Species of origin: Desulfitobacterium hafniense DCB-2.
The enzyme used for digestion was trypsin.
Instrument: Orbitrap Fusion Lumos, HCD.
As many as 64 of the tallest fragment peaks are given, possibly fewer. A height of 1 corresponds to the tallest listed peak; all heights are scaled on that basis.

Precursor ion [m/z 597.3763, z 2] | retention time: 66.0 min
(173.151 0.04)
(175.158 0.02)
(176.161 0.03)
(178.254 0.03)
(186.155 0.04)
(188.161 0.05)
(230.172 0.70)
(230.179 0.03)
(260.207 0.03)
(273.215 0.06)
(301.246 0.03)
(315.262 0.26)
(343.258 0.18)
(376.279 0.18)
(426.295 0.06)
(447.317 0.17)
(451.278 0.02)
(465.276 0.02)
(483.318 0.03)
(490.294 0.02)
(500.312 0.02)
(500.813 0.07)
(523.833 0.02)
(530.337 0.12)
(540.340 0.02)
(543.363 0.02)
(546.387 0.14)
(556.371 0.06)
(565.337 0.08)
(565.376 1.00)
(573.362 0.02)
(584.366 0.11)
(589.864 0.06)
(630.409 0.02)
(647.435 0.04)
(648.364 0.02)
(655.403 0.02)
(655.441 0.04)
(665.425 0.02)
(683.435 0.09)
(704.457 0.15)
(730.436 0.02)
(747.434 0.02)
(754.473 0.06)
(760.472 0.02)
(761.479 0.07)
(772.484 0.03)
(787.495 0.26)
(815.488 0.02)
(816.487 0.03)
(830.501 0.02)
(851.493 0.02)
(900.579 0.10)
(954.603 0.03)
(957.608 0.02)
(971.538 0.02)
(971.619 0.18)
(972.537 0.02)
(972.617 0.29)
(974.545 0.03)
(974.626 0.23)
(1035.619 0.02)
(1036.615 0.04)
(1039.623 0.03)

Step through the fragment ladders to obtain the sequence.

The precursor ion (m/z 597.3763, charge 2+) has a neutral mass of 1192.738 Da.

y-ion ladder, read starting at the C-terminus, from H2O plus a proton (19.018):
y1 376.279: +357.261 = K(+229.16)
y2 447.317: +71.038 = A
y3 546.387: +99.070 = V
y4 647.435: +101.048 = T
y5 704.457: +57.022 = G
y6 851.493: +147.036 = M(+15.99)
Subtract the last y ion from the whole peptide (MH+): 342.25 = L/I with the terminal +229.16

The b series goes from the N-terminus, and its starting value is a proton (1.007):
b1 343.258: +342.251 = L/I with the terminal +229.16
b2 490.294: +147.036 = M(+15.99)
b4 648.364: +158.070 = a mass that would fit A + S, or G + T
b5 747.434: +99.070 = V
Last b ion to whole peptide (MH+, less water): 428.30 = a mass that would fit A + K(+229.16)

Sequence matched: [TMT6plex]-LM[Oxidation]GTVAK[TMT6plex] (theoretical mass 1192.726 Da). The steps do not tell L from I, so the letters chosen there are not shown by the ladders.

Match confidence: 0.99
Identified fragments: {"p-64^2": 565.376, "whole tag": 230.172, "a1": 315.262, "y6-64": 787.495, "y1": 376.279, "b1": 343.258, "y2": 447.317, "y5": 704.457, "y3": 546.387, "b4-64": 584.366, "b5-64": 683.435, "b6-64": 754.473, "b2-64": 426.295, "y4": 647.435, "b3-64": 483.318, "b2": 490.294, "y4-17": 630.409, "b5": 747.434, "b4": 648.364, "y6": 851.493}